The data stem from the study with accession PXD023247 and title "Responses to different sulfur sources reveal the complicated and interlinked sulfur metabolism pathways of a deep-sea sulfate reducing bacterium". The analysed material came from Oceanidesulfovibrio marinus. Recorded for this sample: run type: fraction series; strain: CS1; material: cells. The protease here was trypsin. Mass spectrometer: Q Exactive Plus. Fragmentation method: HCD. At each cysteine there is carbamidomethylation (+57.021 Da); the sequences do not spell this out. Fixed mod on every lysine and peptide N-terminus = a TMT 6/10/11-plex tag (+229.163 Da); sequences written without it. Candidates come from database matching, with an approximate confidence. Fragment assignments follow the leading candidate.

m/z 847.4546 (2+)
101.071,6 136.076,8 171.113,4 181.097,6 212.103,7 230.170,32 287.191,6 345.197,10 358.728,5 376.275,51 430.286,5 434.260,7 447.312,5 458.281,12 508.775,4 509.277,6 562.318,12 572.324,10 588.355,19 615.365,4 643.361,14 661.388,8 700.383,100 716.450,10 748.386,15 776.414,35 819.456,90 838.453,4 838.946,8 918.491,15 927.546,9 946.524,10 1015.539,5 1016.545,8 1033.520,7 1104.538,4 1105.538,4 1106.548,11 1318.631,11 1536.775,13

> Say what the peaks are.
mz,ion
376.275,y1 +K
588.355,y3 +PD
748.386,y4 +C
918.491,y6 +AV
1033.520,y7 +D
287.191,b1 +G
434.260,b2 +F
562.318,b3 +Q
661.388,b4 +V
776.414,b5 +D
946.524,b7 +AV
1106.548,b8 +C
1318.631,b10 +PD
838.453,precursor-H2O²⁺
838.946,precursor-NH3²⁺
101.071,imm. Q
230.170,whole tag

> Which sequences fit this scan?
GFQVDAVCPDK
Chance of being right: 99%

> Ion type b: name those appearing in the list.
b1, b2, b3, b4, b5, b7, b8 and b10.